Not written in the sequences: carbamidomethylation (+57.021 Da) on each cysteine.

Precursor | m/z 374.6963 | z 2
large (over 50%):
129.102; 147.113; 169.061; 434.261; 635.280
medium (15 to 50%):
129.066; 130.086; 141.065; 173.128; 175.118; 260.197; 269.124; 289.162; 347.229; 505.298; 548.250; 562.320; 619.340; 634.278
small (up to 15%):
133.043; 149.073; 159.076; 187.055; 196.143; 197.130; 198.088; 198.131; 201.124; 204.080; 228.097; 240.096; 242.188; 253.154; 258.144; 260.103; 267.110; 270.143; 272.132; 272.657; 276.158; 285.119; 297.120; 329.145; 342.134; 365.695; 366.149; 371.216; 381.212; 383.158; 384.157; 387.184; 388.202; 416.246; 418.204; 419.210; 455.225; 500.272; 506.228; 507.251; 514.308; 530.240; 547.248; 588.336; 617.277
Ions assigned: 147.113 y1 | 260.197 y2 | 347.229 y3 | 434.261 y4 | 505.298 y5 | 253.154 y5++ | 562.320 y6 | 619.340 y7 | 129.102 y1-H2O | 130.086 y1-NH3 | 242.188 y2-H2O | 416.246 y4-H2O | 272.657 y6-H2O++ | 169.061 b2-H2O | 297.120 b4-H2O | 159.076 a2 | 129.066 internal GA | 173.128 internal SL-CO | 201.124 internal SL
Peptide: EGGASSLK
Estimated confidence: almost certain, 99%
Modified residues: none; Chemical formula: C30H53N9O13; Monoisotopic mass: 747.3763 Da; Precursor error: +2.4 ppm; Matched intensity: 56%; Backbone bonds with an ion: 7 of 7; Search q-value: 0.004; Taxon: Mus musculus; Precursor neutral mass: 747.378 Da; Order not shown by the fragments: none

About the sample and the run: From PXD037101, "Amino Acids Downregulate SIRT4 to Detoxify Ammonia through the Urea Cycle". The sample was obtained from Mus musculus. Recorded for this sample: material: liver; extract: carbamyl-lysine peptide immunoenrichment. Digestion of the proteins employed trypsin. The spectra come from Orbitrap Fusion Lumos, and fragmentation was by HCD.